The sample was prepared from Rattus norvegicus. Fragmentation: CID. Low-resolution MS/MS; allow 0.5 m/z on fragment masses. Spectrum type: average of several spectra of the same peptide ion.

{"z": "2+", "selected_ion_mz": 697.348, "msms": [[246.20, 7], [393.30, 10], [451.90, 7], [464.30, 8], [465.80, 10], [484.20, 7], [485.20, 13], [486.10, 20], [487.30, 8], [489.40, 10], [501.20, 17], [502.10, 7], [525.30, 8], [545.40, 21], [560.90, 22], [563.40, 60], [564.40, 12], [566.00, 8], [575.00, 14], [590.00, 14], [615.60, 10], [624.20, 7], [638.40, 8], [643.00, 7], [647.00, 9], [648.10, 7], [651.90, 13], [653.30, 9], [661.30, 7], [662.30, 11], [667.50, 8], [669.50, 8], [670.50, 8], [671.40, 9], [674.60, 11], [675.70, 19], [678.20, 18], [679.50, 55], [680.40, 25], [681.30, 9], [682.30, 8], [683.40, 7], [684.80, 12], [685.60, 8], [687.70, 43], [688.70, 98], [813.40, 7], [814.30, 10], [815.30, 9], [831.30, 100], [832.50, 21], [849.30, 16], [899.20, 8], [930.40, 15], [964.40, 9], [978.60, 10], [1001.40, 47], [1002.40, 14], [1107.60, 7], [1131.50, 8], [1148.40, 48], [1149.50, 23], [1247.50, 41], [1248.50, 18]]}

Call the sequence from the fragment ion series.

With a charge of 2+, the precursor at m/z 697.348 amounts to 1392.681 Da as a neutral molecule.

For the y series, read from the C-terminus and start from water plus a proton (19.018):
y? 393.30: +374.28 = a stretch that the mass alone does not identify
y? 464.30: +71.00 = A
y? 563.40: +99.10 = V
y? 678.20: +114.80 = D
y? 849.30: +171.10 = a gap (could be G + N, in either order)
y? 964.40: +115.10 = D
Intact peptide (MH+) less the final y ion: 429.29 = a stretch that the mass alone does not identify

b series, read from the N-terminus, starting from a proton (1.007):
b? 831.30: +830.29 = a stretch that the mass alone does not identify
b? 930.40: +99.10 = V
b? 1001.40: +71.00 = A
b? 1148.40: +147.00 = F
b? 1247.50: +99.10 = V
Last b ion to MH+ minus water: 128.18 = K/Q

Putting the steps together: {429.29}D{171.10}DVAFV(K/Q). This is not a full sequence.

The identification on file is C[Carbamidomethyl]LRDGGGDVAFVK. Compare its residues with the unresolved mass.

- C[Carbamidomethyl]LR: calculated 429.216, observed 429.29
- GGG: calculated 171.064, observed 171.10
Whole peptide: calculated 1392.682 Da, measured 1392.681.

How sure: firm, 99%
Peaks accounted for: {"y3": 393.30, "y4": 464.30, "b9 2+": 465.80, "b4 or y5-H2O": 545.40, "y11 2+": 560.90, "y5": 563.40, "y5 13C": 564.40, "b12 2+": 624.20, "y6-NH3": 661.30, "y6": 678.20, "precursor-H2O 2+": 688.70, "b8-H2O": 813.40, "b8-NH3": 814.30, "b8": 831.30, "y9": 849.30, "b9": 930.40, "y10": 964.40, "b10": 1001.40, "b10 13C": 1002.40, "b11-NH3": 1131.50, "b11": 1148.40, "b11 13C": 1149.50, "b12": 1247.50, "b12 13C": 1248.50}